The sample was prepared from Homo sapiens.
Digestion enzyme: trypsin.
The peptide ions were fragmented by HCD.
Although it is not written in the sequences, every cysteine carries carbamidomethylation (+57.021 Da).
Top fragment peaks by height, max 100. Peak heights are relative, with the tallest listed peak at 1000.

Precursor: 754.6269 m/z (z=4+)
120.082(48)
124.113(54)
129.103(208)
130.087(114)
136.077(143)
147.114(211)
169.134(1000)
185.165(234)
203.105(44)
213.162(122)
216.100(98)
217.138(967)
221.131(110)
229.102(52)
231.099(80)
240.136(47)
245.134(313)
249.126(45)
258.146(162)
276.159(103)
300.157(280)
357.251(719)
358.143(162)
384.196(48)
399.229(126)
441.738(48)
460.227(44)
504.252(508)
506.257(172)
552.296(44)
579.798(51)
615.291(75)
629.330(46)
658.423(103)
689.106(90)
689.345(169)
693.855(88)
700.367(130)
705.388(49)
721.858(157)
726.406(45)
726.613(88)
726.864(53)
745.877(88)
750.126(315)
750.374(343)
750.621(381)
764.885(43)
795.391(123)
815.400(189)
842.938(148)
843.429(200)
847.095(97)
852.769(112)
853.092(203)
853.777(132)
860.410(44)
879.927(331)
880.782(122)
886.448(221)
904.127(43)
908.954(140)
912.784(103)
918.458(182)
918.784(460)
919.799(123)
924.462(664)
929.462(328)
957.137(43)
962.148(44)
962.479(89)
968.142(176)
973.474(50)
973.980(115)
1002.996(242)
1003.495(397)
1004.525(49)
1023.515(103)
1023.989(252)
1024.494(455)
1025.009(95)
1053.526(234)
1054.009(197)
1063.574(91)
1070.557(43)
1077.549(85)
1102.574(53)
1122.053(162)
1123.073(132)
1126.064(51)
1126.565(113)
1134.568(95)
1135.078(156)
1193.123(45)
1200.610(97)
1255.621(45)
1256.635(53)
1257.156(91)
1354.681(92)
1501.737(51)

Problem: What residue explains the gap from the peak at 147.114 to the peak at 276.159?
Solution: The difference is 129.045, which corresponds to glutamate (E), residue mass 129.043.

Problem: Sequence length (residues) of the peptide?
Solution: Its length is 25 residues.

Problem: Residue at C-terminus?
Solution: Residue: lysine (K).

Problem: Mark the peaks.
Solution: {"147.114": "y1 +K", "276.159": "y2 +E", "504.252": "y4 +PM", "700.367": "y11²⁺", "764.885": "y12²⁺ +E", "815.400": "y13²⁺ +T", "879.927": "y14²⁺ +E", "929.462": "y15²⁺ +V", "1002.996": "y16²⁺ +F", "1053.526": "y17²⁺ +T", "1122.053": "y18²⁺ +H", "852.769": "y21³⁺ +GKQ", "886.448": "y22³⁺ +T", "924.462": "y23³⁺ +N", "968.142": "y24³⁺ +M", "245.134": "b2 +LM", "460.227": "b4 +NT", "506.257": "b9²⁺", "579.798": "b10²⁺ +F", "629.330": "b11²⁺ +V", "693.855": "b12²⁺ +E", "795.391": "b20³⁺", "1256.635": "b21²⁺ +Q", "957.137": "b24³⁺ +PME", "129.103": "y1-H2O", "130.087": "y1-NH3", "258.146": "y2-H2O", "615.291": "y5-NH3", "1102.574": "b19-NH3²⁺", "217.138": "a2", "750.126": "p-H2O⁴⁺", "750.374": "p-NH3⁴⁺", "203.105": "int ET-CO", "216.100": "int NT", "221.131": "int TF-CO", "229.102": "int PM", "231.099": "int ET", "249.126": "int TF", "358.143": "int PME", "120.082": "imm(F)", "136.077": "imm(Y)", "750.621": "p-NH3⁴⁺ M+1", "1003.495": "y16²⁺ M+1"}

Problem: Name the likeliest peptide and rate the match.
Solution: LMNTGKQHTFVETESVRYVYQPMEK (very strong)

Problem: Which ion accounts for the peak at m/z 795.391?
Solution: That's b20³⁺ at m/z 795.391, in other words the first 20 residues (LMNTGKQHTFVETESVRYVY), charge 3+.

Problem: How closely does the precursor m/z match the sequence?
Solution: Calculated m/z 754.6230 implies an error of +5.1 ppm.

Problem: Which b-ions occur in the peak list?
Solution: b2, b4, b9, b10, b11, b12, b20, b21 and b24.